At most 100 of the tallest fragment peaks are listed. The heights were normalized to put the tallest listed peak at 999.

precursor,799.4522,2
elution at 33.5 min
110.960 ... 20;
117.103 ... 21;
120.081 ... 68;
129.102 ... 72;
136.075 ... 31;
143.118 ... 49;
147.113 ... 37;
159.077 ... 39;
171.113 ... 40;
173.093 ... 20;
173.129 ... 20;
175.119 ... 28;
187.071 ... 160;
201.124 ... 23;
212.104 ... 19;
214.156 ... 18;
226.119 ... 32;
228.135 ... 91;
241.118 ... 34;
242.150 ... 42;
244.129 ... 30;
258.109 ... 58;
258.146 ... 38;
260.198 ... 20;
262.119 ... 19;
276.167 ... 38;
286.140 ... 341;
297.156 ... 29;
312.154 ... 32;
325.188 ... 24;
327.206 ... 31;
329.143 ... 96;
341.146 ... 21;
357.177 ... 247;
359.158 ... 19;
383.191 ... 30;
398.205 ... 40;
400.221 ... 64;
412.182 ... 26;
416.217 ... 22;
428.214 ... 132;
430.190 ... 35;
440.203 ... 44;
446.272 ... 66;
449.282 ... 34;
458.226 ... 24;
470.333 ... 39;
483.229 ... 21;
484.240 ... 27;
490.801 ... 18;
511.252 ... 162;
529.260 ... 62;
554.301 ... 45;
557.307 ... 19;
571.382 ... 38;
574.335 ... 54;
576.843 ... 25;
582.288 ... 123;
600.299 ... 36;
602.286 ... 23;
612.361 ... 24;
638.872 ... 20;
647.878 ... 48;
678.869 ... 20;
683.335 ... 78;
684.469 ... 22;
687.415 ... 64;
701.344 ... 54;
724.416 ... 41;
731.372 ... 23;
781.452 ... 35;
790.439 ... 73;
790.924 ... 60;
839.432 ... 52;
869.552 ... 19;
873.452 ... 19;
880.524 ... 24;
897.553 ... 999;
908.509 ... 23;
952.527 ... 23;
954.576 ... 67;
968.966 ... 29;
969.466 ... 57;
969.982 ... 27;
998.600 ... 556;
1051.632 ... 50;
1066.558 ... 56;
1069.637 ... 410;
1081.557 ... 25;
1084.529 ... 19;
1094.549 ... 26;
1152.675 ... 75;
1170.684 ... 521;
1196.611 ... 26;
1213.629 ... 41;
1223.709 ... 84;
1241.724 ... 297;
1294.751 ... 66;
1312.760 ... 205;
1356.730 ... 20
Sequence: DAVAATATPILQGITR
Confidence in the match: confident
Modifications: none | Theoretical neutral mass: 1596.8835 Da | Precursor error: +4.0 ppm | Bond coverage: 12 of 15 | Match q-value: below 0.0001 | From protein: DNA-directed RNA polymerase subunit beta' (rpoC, F0RA29) | Position in protein: 1339-1354 | Protein's organism: Cellulophaga lytica | Residues the ladder does not order: D1-A2, P9-I10, G13-I14
Annotation:
m/z 897.553: y8
m/z 998.600: y9
m/z 1170.684: y11
m/z 1069.637: y10
m/z 286.140: b3
m/z 1241.724: y12
m/z 357.177: b4
m/z 1312.760: y13
m/z 511.252: b6-H2O
m/z 187.071: b2
m/z 428.214: b5
m/z 582.288: b7-H2O
m/z 1223.709: y12-H2O
m/z 683.335: b8-H2O
m/z 1152.675: y11-H2O
m/z 790.439: p-H2O++
m/z 1294.751: y13-H2O
m/z 446.272: y4
m/z 400.221: a5
m/z 687.415: y6
m/z 529.260: b6
m/z 701.344: b8
m/z 574.335: y5
m/z 1051.632: y10-H2O
m/z 143.118: internal-AV-CO
m/z 647.878: y13-H2O++
m/z 242.150: internal-LQ
m/z 171.113: internal-AV
m/z 159.077: a2
m/z 276.167: y2
m/z 258.146: a3
m/z 600.299: b7
m/z 449.282: y8++
m/z 226.119: internal-AAT-H2O
m/z 244.129: internal-AAT
m/z 175.119: y1
m/z 576.843: y11-H2O++
m/z 612.361: y12-H2O++
m/z 880.524: y8-NH3
m/z 173.093: internal-AT
m/z 557.307: y5-NH3
m/z 214.156: internal-LQ-CO
m/z 490.801: y9-H2O++

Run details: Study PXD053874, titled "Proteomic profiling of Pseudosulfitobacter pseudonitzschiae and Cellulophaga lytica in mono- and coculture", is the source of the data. Species listed for the study: Cellulophaga lytica and Pseudosulfitobacter pseudonitzschiae. Experimental condition: material: cells from agar colonies; medium: RMAR agar (1.2% agar). Proteins were cut into peptides with trypsin. Precursors were fragmented using HCD; instrument: Orbitrap Exploris 480.